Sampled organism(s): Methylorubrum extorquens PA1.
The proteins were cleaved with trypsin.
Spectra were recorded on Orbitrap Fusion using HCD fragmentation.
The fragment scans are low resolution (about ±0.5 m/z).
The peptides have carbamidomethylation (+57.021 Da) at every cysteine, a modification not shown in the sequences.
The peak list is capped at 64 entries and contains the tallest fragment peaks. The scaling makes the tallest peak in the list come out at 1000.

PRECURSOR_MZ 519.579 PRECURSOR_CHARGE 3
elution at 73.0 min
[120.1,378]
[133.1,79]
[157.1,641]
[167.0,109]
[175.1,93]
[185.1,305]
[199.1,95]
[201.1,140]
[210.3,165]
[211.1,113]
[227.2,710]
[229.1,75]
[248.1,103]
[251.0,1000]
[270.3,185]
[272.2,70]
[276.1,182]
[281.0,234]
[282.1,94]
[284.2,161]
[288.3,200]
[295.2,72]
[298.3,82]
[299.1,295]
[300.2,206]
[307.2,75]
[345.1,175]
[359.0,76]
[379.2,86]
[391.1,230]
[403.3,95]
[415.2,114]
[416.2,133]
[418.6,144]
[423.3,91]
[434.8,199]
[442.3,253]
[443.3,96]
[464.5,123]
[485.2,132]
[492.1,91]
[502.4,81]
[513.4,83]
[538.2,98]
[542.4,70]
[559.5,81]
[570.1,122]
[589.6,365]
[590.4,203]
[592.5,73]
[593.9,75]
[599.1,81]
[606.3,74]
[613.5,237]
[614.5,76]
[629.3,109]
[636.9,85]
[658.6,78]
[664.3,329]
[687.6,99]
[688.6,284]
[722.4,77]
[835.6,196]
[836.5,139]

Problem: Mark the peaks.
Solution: y2 +HK at 284.2, y4 +TG at 442.3, y5 +F at 589.6, y5++ at 295.2, y6 +V at 688.6, y6++ at 345.1, y7 +F at 835.6, y7++ at 418.6, y8++ +F at 492.1, y10++ +CD at 629.3, b2 +AL at 185.1, b6 at 722.4, b8++ +FV at 485.2, a2 at 157.1, a3 at 272.2, immonium F at 120.1, y4 13C at 443.3

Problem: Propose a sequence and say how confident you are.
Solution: ALDCDFFVFTGHK
Posterior probability: 99%

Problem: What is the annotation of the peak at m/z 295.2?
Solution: The ion observed at m/z 295.2 is y5++. It represents the last 5 residues (FTGHK), charge 2+.